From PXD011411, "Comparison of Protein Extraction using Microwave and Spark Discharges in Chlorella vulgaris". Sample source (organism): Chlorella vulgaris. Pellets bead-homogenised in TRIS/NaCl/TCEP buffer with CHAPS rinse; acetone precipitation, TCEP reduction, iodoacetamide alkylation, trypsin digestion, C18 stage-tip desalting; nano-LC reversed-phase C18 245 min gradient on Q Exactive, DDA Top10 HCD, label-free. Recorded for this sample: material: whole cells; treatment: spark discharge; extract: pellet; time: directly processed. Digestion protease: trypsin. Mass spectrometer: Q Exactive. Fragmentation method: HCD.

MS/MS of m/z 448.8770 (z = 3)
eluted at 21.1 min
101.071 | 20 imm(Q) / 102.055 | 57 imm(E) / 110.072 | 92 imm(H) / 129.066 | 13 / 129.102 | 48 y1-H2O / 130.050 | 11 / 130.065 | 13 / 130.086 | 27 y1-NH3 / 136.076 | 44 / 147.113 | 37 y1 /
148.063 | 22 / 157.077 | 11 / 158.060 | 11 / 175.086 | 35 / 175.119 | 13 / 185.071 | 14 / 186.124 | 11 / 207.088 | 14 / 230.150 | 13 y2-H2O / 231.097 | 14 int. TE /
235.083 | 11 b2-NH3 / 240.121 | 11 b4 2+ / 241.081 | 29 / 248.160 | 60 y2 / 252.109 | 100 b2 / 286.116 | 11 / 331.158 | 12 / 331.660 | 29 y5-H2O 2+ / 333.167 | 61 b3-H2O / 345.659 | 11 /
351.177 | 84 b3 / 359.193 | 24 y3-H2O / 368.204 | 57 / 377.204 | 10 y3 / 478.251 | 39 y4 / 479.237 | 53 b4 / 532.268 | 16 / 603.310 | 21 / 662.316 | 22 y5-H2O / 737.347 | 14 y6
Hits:
  HNVQEGW[Oxidation]TETK (confidence 75%)